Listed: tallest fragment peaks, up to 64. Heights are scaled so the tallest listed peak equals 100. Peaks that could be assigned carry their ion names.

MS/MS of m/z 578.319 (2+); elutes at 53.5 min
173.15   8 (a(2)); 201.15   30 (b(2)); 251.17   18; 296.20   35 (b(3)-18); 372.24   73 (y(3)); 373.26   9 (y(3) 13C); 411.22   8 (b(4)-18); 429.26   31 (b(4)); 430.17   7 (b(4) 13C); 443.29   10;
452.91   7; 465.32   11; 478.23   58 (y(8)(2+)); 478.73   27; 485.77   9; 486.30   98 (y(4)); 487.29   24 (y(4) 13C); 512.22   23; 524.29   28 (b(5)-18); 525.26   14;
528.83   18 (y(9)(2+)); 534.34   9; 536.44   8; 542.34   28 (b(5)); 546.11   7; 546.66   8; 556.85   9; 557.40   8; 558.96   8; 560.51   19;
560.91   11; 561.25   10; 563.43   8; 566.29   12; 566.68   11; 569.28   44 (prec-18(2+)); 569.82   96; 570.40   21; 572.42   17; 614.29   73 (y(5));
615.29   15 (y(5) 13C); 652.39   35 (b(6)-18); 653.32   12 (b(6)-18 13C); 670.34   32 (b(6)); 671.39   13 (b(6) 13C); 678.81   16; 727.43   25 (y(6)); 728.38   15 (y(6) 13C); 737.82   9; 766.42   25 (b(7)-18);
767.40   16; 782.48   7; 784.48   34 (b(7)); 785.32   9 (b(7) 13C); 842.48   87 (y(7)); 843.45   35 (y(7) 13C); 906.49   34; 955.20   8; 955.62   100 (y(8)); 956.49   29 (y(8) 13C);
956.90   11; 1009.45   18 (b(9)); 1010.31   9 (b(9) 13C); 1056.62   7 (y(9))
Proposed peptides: {"VTIDLQNPQK": "secure"}
Modifications: none
Calculated monoisotopic mass: 1154.6295 Da
Intensity explained: 69%
Source protein: Transglutaminase-like domain-containing protein (AB1Y20_016598, A0AB34IC40)
Position in protein: 394-403
Organism: Prymnesium parvum
Observed mass: 1154.623 Da

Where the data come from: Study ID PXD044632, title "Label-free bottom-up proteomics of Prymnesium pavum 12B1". This sample is of Prymnesium parvum origin. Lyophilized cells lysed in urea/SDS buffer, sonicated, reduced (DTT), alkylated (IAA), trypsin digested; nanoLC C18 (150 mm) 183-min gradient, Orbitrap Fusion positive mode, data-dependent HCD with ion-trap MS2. Recorded for this sample: strain: 12B1; material: lyophilized cell pellet; extract: tryptic peptides (urea/SDS lysate). Digestion protease: trypsin. MS instrument: Orbitrap Fusion | fragmentation: CID. MS2 resolution: low (0.5 m/z tolerance).